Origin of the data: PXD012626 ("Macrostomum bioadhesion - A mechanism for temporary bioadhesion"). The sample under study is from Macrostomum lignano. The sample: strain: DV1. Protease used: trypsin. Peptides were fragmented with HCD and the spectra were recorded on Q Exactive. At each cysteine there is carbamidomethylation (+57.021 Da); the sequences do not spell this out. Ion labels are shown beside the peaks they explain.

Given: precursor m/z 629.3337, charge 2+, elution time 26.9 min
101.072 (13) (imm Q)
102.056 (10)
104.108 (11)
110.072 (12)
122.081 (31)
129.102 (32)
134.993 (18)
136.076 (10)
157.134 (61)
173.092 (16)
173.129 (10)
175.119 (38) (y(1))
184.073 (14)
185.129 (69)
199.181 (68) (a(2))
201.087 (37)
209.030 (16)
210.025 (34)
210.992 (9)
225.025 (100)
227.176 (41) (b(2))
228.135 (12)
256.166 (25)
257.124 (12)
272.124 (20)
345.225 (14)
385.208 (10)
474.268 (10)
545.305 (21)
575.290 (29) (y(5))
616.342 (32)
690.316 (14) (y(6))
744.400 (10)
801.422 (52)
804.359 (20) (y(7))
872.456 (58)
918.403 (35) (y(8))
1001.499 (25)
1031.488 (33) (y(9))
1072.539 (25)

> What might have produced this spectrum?
1. LILNNDSANQR	0.98
Probable second peptide in the scan: ALAEAGQAAEVAR, charge 2, m/z 628.83; its peaks: b(2) 185.129, b(3) 256.166, y(3) 345.225, b(4) 385.208, y(4) 474.268, y(5) 545.305, y(6) 616.342, y(7) 744.400, y(8) 801.422, y(9) 872.456, y(10) 1001.499, y(11) 1072.539